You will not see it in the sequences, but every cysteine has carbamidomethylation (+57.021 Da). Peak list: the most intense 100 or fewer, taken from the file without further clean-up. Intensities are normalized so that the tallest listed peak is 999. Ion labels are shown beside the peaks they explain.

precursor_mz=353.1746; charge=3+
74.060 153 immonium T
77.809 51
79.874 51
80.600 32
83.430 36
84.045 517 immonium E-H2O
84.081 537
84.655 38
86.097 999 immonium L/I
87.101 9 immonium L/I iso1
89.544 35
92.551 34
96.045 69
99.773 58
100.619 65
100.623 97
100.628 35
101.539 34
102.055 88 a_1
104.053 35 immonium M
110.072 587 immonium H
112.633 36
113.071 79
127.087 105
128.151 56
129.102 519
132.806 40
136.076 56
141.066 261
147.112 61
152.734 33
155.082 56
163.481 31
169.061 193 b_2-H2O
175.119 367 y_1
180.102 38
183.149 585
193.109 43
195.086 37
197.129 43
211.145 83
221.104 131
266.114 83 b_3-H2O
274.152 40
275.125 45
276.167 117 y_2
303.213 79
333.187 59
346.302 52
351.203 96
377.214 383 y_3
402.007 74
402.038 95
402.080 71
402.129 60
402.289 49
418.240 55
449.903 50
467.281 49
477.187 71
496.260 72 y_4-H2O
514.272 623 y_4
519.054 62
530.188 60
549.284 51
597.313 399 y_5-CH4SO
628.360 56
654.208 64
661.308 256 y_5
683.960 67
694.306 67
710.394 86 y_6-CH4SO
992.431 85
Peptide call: EGPIM(+15.99)HTTR
Confidence: 99%
Chemical formula: C43H72N14O15S
Precursor error: -0.2 ppm
Explained intensity: 50%
Bond coverage: 5 of 8
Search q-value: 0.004
Protein's organism: Schistosoma mansoni
Order taken from the database: E1-I4

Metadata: Organism: Schistosoma mansoni. Recorded for this sample: material: esophageal fragment; time: adult, 45 days after mouse infection. Peptides were generated by digestion with trypsin.